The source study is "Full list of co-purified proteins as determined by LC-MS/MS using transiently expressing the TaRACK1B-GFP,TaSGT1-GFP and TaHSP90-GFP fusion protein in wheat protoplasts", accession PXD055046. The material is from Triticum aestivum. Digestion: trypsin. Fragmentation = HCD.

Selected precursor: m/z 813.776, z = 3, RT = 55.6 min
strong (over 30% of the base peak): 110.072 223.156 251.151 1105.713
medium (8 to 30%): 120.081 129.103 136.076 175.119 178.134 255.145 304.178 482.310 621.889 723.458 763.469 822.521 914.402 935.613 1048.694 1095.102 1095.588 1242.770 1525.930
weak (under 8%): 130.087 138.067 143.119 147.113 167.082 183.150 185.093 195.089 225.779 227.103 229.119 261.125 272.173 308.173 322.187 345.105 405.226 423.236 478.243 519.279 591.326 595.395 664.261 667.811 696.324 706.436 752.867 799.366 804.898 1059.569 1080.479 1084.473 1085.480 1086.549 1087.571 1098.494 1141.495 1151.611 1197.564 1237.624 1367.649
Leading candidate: HIATFNDDPSVHGILVQLPLPR [99%]
PTMs: none | Chemical formula: C111H175N31O31 | Calculated monoisotopic mass: 2438.3070 Da | Bonds covered: 16 of 21 | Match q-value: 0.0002
Fragment annotation: imm. H 110.072, imm. F 120.081, PS-H2O internal 167.082, y1 175.119, PS internal 185.093, HG internal 195.089, a2 223.156, b2 251.151, y2-NH3 255.145, y2 272.173, b3-H2O 304.178, HGI internal 308.173, b3 322.187, NDD internal 345.105, b4-H2O 405.226, b4 423.236, PSVHG internal 478.243, y4 482.310, PSVHGI internal 591.326, y5 595.395, y11 2+ 621.889, b12 2+ 667.811, b13 2+ 696.324, y6-NH3 706.436, y6 723.458, b14 2+ 752.867, y14 2+ 763.469, b7 799.366, y7 822.521, b8 914.402, y8 935.613, y9 1048.694, y19 2+ 1059.569, b10-H2O 1080.479, y20 2+ 1095.102, b10 1098.494, y10 1105.713, b11 1197.564, y11 1242.770, y14 1525.930